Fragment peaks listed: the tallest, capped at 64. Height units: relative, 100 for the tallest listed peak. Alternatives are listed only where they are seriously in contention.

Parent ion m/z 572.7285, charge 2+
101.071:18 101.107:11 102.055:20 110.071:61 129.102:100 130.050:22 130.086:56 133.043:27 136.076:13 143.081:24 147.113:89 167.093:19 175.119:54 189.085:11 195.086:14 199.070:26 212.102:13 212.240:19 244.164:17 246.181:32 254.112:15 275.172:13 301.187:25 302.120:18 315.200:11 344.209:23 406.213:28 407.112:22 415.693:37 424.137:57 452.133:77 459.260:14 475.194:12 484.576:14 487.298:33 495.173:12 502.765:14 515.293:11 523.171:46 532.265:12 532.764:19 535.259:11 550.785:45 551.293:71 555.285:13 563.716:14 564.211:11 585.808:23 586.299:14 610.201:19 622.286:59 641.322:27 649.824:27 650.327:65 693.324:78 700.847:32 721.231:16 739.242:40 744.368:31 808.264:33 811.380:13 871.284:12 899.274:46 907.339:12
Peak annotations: 147.113 [y1 +K], 246.181 [y2 +V], 406.213 [y3 +C(+57.02)], 535.259 [y4 +E], 622.286 [y5 +S], 693.324 [y6 +A], 415.693 [y7(2+) +H], 452.133 [b4], 523.171 [b5 +A], 610.201 [b6 +S], 739.242 [b7 +E], 899.274 [b8 +C(+57.02)], 129.102 [y1-18], 130.086 [y1-17], 721.231 [b7-18], 133.043 [a1], 424.137 [a4], 495.173 [a5], 871.284 [a8], 563.716 [parent-18(2+)], 564.211 [parent-17(2+)], 101.107 [Imm-K], 102.055 [Imm-E], 110.071 [Imm-H]
Shortlist:
#1 C(+57.02)N(-17.03)GHASEC(+57.02)VK	75%

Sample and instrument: The analysed material came from Mus musculus. Conditions of this sample: genotype: wild type; material: skeletal muscle; extract: integral membrane fraction (carbonate-extracted); time: adult. Peptides were produced with trypsin as the protease.